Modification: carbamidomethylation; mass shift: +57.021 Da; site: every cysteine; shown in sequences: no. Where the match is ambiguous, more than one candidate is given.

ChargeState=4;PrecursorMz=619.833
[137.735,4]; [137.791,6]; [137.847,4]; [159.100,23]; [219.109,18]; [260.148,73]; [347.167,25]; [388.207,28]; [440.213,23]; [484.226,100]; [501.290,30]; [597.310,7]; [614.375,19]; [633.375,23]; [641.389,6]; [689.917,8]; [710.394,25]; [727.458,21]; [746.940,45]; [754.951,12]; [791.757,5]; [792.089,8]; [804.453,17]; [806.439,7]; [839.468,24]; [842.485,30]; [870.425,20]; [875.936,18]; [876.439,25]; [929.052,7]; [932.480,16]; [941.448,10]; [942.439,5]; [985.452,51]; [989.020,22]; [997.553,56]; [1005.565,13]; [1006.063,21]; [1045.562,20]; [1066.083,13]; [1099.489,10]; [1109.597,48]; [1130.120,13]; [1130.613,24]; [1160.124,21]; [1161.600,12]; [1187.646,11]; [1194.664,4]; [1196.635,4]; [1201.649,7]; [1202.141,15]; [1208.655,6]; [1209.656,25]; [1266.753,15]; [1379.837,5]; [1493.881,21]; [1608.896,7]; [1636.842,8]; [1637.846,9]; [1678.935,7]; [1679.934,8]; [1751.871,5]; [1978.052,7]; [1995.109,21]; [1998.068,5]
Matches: {"SNQHLICDNLLPGRDLLLQTR": "99%"}
Mods: only the fixed ones; Molecular formula: C105H178N34O33S; Calculated mass: 2475.3016 Da; Explained intensity: 77%; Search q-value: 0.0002; Stretches of unproven order: L11-R14
Matched peaks:
* 159.100 = z1
* 219.109 = c2
* 260.148 = z2
* 347.167 = c3
* 388.207 = z3
* 484.226 = c4
* 501.290 = z4
* 597.310 = c5
* 614.375 = z5
* 633.375 = z11^2
* 689.917 = z12^2
* 710.394 = c6
* 727.458 = z6
* 746.940 = z13^2
* 791.757 = z20^3
* 792.089 = z20^3 isotope
* 804.453 = z14^2
* 842.485 = z7
* 870.425 = c7
* 875.936 = c15^2
* 876.439 = c15^2 isotope
* 932.480 = c16^2
* 985.452 = c8
* 989.020 = c17^2
* 997.553 = z17^2
* 1045.562 = c18^2
* 1066.083 = z18^2
* 1099.489 = c9
* 1109.597 = c19^2
* 1130.120 = z19^2
* 1130.613 = z19^2 isotope
* 1160.124 = c20^2
* 1266.753 = z11+1
* 1379.837 = z12+1
* 1493.881 = z13+1
* 1995.109 = z17+1

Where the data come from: Sample species: Mus musculus. Sample details: run type: fraction series; strain: C57BL/6; material: hippocampus; extract: synaptosome fraction; treatment: DSSO cross-linking; fraction: SCX fraction 18. Digestion: trypsin. Spectra were acquired by ETD fragmentation; the instrument was LTQ Orbitrap Elite.